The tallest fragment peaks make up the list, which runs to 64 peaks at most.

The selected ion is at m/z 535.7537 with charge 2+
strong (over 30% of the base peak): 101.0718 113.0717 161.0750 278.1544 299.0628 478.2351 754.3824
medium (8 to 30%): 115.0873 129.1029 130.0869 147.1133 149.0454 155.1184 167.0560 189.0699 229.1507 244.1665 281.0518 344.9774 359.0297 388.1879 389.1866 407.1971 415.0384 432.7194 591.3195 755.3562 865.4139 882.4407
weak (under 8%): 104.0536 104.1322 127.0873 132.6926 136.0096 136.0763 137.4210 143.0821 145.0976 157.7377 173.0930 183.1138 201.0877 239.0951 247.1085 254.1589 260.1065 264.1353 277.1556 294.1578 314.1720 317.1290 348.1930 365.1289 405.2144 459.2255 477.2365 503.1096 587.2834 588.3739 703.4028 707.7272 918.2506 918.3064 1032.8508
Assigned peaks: y1+ 147.11, y2+ 278.15, y3+ 407.20, y4+ 478.24, y5+ 591.32, y6+ 754.38, y7+ 882.44, b2+ 189.07, b3+ 317.13, y1-H2O+ 129.10, y1-NH3+ 130.09, y3-H2O+ 389.19, y7-NH3+ 865.41, y7-H2O++ 432.72, a2+ 161.08, int LAE 314.17, int YLA 348.19, int QYL 405.21, int YLAE 477.24, imm(Q) 101.07, imm(M) 104.05, imm(Y) 136.08
Best hit: GMQYLAEMK
How sure: 99%
Bond coverage: 7 of 8; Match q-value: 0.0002; From protein: Proto-oncogene tyrosine-protein kinase receptor Ret (Ret, P35546); Residues: 862-870; Neutral mass: 1069.493 Da; Order not fixed by the main ion series: G1-M2

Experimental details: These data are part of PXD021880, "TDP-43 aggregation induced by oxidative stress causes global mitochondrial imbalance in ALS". Species of origin: Mus musculus. Proteolytic enzyme: trypsin. MS/MS acquired on Q Exactive HF. The software merged each recognised isotope cluster into one peak at charge 1.